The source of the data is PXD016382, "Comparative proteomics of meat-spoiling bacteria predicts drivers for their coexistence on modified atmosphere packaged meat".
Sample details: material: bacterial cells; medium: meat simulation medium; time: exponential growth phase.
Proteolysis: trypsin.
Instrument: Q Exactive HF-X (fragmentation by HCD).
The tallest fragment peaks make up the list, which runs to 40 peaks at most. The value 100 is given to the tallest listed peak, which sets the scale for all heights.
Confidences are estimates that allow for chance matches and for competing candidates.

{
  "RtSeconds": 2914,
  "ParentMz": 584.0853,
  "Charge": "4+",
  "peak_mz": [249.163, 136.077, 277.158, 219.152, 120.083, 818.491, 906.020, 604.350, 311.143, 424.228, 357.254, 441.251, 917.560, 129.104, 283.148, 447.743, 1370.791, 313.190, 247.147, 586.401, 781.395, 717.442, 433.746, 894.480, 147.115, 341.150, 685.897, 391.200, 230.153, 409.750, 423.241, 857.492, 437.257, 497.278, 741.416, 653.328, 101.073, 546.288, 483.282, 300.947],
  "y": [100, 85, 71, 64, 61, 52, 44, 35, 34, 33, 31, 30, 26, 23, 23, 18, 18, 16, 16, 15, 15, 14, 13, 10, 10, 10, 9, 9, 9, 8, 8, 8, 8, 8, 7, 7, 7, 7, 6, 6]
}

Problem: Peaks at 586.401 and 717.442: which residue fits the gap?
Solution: With a residue mass of 131.040, methionine (M) matches the gap of 131.041.

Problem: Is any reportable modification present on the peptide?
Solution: No modifications to list.

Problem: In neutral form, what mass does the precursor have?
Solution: 2332.312 Da [(m/z − 1.00728) × 4].

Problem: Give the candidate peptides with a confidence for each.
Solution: IYFVPSKQPDQIVTMTKPLK (99%)

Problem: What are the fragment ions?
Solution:
- 147.115: y1
- 357.254: y3
- 586.401: y5
- 717.442: y6
- 818.491: y7
- 409.750: y7++
- 917.560: y8
- 1370.791: y12
- 685.897: y12++
- 857.492: y15++
- 906.020: y16++
- 604.350: y16+++
- 277.158: b2
- 424.228: b3
- 129.104: y1-H2O
- 741.416: y13-NH3++
- 249.163: a2
- 219.152: internal FV-CO
- 230.153: internal TK
- 247.147: internal FV
- 283.148: internal YF-CO
- 311.143: internal YF
- 313.190: internal PSK
- 341.150: internal QPD
- 441.251: internal PSKQ
- 101.073: immonium Q
- 120.083: immonium F
- 136.077: immonium Y

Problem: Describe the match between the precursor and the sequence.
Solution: Referenced to the computed m/z of 584.0789, the error is +11.0 ppm.

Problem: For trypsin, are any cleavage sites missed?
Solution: Yes: after K7 (1 in all).

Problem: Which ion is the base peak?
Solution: m/z 249.163, ion a2, the first 2 residues (IY), charge 1+, minus CO.